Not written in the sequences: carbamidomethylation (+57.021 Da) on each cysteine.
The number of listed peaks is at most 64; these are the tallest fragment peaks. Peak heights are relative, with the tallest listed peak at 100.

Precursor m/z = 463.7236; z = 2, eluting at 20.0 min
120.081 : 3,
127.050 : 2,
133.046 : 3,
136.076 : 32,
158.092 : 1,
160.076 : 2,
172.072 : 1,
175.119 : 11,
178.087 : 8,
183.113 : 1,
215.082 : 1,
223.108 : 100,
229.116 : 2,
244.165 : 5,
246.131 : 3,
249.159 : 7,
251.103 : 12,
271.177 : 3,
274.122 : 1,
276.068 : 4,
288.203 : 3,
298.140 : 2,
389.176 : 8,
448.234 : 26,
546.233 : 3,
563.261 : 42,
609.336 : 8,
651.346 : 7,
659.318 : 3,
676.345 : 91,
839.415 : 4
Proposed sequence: SYLDCIR
Reliability: 99%
Mods: only the fixed ones
Molecular formula: C39H63N11O13S
Mass error: -0.1 ppm
Source protein: Serotransferrin (TF, P02787)
Position in protein: 63-69
Species: Homo sapiens
Ions assigned:
120.081 : 3 <n/a>,
127.050 : 2 <n/a>,
133.046 : 3 <n/a>,
136.076 : 32 <imm Y>,
158.092 : 1 <y1-NH3>,
160.076 : 2 <n/a>,
172.072 : 1 <n/a>,
175.119 : 11 <y1>,
178.087 : 8 <n/a>,
183.113 : 1 <n/a>,
215.082 : 1 <n/a>,
223.108 : 100 <a2>,
229.116 : 2 <n/a>,
244.165 : 5 <n/a>,
246.131 : 3 <n/a>,
249.159 : 7 <n/a>,
251.103 : 12 <b2>,
271.177 : 3 <y2-NH3>,
274.122 : 1 <internal-CI>,
276.068 : 4 <n/a>,
288.203 : 3 <y2>,
298.140 : 2 <n/a>,
389.176 : 8 <n/a>,
448.234 : 26 <y3>,
546.233 : 3 <y4-NH3>,
563.261 : 42 <y4>,
609.336 : 8 <n/a>,
651.346 : 7 <n/a>,
659.318 : 3 <y5-NH3>,
676.345 : 91 <y5>,
839.415 : 4 <y6>

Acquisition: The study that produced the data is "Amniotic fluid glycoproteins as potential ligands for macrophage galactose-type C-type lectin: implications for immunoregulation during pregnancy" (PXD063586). The sample comes from Homo sapiens. Sample details: material: amniotic fluid. The protease here was trypsin. Instrument | Orbitrap Exploris 480.